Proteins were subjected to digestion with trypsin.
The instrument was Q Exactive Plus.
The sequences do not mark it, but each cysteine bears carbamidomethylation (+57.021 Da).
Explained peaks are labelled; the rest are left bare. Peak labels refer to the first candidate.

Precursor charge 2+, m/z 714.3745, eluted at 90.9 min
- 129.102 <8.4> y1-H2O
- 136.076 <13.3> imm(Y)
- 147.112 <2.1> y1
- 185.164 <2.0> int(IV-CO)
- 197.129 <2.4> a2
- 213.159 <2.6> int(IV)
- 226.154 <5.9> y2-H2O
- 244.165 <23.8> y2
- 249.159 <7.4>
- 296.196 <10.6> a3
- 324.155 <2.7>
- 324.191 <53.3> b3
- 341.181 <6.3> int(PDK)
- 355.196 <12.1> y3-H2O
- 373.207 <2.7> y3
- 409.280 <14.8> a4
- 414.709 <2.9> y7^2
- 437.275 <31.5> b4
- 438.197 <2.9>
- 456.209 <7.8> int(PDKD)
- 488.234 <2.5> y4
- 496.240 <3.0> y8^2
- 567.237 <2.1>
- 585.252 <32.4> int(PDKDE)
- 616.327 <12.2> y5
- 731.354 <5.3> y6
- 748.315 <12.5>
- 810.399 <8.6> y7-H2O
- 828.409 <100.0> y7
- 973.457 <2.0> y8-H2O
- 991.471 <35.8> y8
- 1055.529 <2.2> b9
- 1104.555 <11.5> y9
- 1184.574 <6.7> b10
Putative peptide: [-17.0265]-QIVLYPDKDEPK, almost certain, 99%
Mods: cyclisation to pyroglutamate on the N-terminus
Elemental formula: C66H102N14O21
Matched intensity: 94%
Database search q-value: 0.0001
Residues the ladder does not order: Q1-V3